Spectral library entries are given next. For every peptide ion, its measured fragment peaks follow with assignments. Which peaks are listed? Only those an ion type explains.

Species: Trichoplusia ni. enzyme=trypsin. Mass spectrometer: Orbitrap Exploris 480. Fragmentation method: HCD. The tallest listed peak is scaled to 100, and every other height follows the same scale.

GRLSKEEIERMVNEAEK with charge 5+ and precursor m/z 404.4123
129.1021 100 y1-H2O+
130.0862 40 y1-NH3+
147.1128 51 y1+
258.1443 49 y2-H2O+
276.1551 23 y2+
327.1898 14 b6-H2O++
336.1949 11 b6++
347.1918 20 y3+
400.2222 81 b10+++
400.7166 18 b7++
414.2455 9 b4+
443.9026 17 b11+++
476.9251 17 b12+++
514.9395 45 b13+++
542.3411 14 b5+
599.8306 17 b10++
665.3493 13 b11++
714.8842 11 b12++
771.9049 15 b13++
Match confidence: very strong

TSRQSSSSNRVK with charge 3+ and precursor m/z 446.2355
129.1022 21 y1-H2O+
130.0862 25 y1-NH3+
147.1127 24 y1+
161.0920 17 a2+
271.6373 13 b5-H2O++
280.6427 13 b5++
302.1807 17 y5++
315.1536 15 b6-H2O++
345.1870 12 b3+
345.6979 21 y6++
440.2314 26 precursor-H2O+++
473.2460 19 b4+
516.3253 41 y4+
532.2808 11 a5+
542.2672 11 b5-H2O+
546.2630 55 b10++
560.2783 31 b5+
574.8096 24 y10++
586.3306 13 y5-NH3+
603.3581 90 y5+
609.3201 11 y11-H2O++
609.8149 31 y11-NH3++
618.3260 93 y11++
629.3002 17 b6-H2O+
647.3110 30 b6+
672.3785 11 y6-H2O+
673.3647 16 y6-NH3+
690.3895 100 y6+
777.4211 28 y7+
Match confidence: very strong

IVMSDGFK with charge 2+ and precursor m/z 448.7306
120.0810 8 immonium F
129.1025 28 y1-H2O+
130.0861 12 y1-NH3+
147.1126 15 y1+
185.1646 89 a2+
213.1595 16 b2+
294.1821 12 y2+
351.2025 33 y3+
391.1303 12 internal MSDG
466.2278 8 y4+
553.2627 28 y5+
684.3011 100 y6+
783.3680 40 y7+
Match confidence: very strong